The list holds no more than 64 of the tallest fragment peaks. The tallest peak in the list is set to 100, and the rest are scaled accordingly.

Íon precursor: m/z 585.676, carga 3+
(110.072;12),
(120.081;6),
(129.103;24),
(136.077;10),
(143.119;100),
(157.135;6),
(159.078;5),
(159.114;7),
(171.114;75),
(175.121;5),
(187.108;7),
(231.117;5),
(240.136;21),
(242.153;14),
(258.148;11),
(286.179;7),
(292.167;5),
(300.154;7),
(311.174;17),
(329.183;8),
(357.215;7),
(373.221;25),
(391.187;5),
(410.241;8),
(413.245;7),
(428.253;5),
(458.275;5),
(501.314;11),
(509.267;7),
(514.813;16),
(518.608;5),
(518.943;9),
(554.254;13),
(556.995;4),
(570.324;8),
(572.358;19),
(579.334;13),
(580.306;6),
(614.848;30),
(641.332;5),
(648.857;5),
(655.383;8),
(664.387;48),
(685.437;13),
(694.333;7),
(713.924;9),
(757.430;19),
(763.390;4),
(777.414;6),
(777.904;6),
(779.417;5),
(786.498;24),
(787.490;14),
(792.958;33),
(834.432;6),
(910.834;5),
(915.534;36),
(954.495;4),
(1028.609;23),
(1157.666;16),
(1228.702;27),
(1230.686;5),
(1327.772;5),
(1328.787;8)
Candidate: AVASVVAELETLAKPTR
P(correct): 99%
PTMs: none
Molecular formula: C77H135N21O25
Intensity explained: 77%
Bonds covered: 14 of 16
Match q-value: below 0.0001
Protein match: Chaperonin GroEL (groL, A0A4V0YRB5)
Stretches of unproven order: A1-V2, P15-T16
Fragment ions: 143.12: a2, 159.08: internal AS, 159.11: internal SV-CO, 171.11: b2, 175.12: y1, 187.11: internal SV, 240.14: internal VAS-H2O, 242.15: b3, 258.15: internal VAS, 286.18: internal SVV, 311.17: b4-H2O, 329.18: b4, 357.22: internal VASV, 373.22: y3, 410.24: b5-H2O, 413.25: internal VAEL, 428.25: b5, 458.28: y8 2+, 501.31: y4, 514.81: y9 2+, 570.32: y10-H2O 2+, 572.36: y5, 579.33: y10 2+, 614.85: y11 2+, 655.38: y12-H2O 2+, 664.39: y12 2+, 685.44: y6, 713.92: y13 2+, 757.43: y14 2+, 786.50: y7, 792.96: y15 2+, 915.53: y8, 1028.61: y9, 1157.67: y10, 1228.70: y11, 1327.77: y12

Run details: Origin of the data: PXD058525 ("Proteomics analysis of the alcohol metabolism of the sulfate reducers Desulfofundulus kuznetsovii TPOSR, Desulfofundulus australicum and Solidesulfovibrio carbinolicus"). Conditions of this sample: material: cells; genotype: wild type; treatment: electron donor: methanol; dose: 20 mM; medium: sulfate basal medium with cobalt and vitamin B12; time: mid-exponential phase. Protease used: trypsin. Acquisition: HCD on Orbitrap Exploris 480.